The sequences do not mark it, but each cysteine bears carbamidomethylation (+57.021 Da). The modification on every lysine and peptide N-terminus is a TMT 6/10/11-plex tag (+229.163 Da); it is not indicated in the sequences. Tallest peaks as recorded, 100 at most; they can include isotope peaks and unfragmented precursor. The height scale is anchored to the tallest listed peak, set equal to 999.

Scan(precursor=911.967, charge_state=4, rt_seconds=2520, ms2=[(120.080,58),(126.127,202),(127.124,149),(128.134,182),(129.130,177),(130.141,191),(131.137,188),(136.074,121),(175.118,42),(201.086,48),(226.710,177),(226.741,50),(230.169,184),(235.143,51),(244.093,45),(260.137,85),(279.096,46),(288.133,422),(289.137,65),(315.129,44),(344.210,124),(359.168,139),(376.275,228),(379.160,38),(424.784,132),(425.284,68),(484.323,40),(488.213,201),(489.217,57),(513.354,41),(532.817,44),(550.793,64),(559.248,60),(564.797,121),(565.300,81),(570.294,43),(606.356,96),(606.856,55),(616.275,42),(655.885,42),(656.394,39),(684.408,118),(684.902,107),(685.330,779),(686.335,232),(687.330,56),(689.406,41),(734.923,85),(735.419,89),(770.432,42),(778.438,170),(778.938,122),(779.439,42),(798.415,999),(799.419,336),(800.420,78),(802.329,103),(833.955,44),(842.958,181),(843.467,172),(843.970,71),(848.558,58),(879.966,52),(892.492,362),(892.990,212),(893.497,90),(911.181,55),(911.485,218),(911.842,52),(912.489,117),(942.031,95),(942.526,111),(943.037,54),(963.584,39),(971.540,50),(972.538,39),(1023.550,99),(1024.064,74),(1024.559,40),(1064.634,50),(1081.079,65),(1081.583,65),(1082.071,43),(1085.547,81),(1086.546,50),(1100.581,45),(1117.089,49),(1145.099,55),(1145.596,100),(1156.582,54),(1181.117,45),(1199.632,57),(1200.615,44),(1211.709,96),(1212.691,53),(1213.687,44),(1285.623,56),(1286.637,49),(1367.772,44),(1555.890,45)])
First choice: NPEDIPW[+3.9949]AEAGADYVVESTGVFTDKDK [good, 90%]
Modifications: oxidation to kynurenine on W7
Matched intensity: 84%
Backbone bonds with an ion: 22 of 26
Precursor neutral mass: 3643.839 Da
Order not fixed by the main ion series: P2-E3, P6-W7, G11-A12, K25-D26
Peaks accounted for: y1 at 376.275, y3 at 848.558, y3²⁺ at 424.784, y4 at 963.584, y5 at 1064.634, y5²⁺ at 532.817, y6 at 1211.709, y6²⁺ at 606.356, y7²⁺ at 655.885, y8 at 1367.772, y8²⁺ at 684.408, y9²⁺ at 734.923, y10 at 1555.890, y10²⁺ at 778.438, y11²⁺ at 842.958, y12²⁺ at 892.492, y13²⁺ at 942.031, y14²⁺ at 1023.550, y15²⁺ at 1081.079, y17²⁺ at 1145.099, b1 at 344.210, b3 at 570.294, b4 at 685.330, b5 at 798.415, b7 at 1085.547, b8 at 1156.582, b9 at 1285.623, y11-H2O²⁺ at 833.955, a5 at 770.432, int(AE) at 201.086, int(GAD) at 244.093, int(PW[+3.9949]-CO) at 260.137, int(DY) at 279.096, int(PW[+3.9949]) at 288.133, int(AGAD) at 315.129, int(PW[+3.9949]A) at 359.168, int(PW[+3.9949]AE) at 488.213, int(PW[+3.9949]AEA) at 559.248, int(PW[+3.9949]AEAG) at 616.275, Imm-F at 120.080, Imm-Y at 136.074, cleaved tag at 230.169, reporter at 126.127, reporter at 127.124, reporter at 128.134, reporter at 129.130, reporter at 130.141, reporter at 131.137, int(PW[+3.9949]) iso1 at 289.137, y3²⁺ iso1 at 425.284, int(PW[+3.9949]AE) iso1 at 489.217, y6²⁺ iso1 at 606.856, y7²⁺ iso1 at 656.394, y8²⁺ iso1 at 684.902, b4 iso1 at 686.335, b4 iso2 at 687.330, y9²⁺ iso1 at 735.419, y10²⁺ iso1 at 778.938, y10²⁺ iso2 at 779.439, b5 iso1 at 799.419, b5 iso2 at 800.420, y11²⁺ iso1 at 843.467, y11²⁺ iso2 at 843.970, y12²⁺ iso1 at 892.990, y12²⁺ iso2 at 893.497, y13²⁺ iso1 at 942.526, y13²⁺ iso2 at 943.037, y14²⁺ iso1 at 1024.064, y14²⁺ iso2 at 1024.559, y15²⁺ iso1 at 1081.583, y15²⁺ iso2 at 1082.071, b7 iso1 at 1086.546, y17²⁺ iso1 at 1145.596, b9 iso1 at 1286.637

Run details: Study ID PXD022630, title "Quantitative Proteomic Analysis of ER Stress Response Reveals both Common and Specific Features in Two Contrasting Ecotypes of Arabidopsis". Organism: Arabidopsis thaliana. Sample details: material: whole seedlings. The protease used was trypsin. The instrument in this experiment was Q Exactive; ions were fragmented by HCD.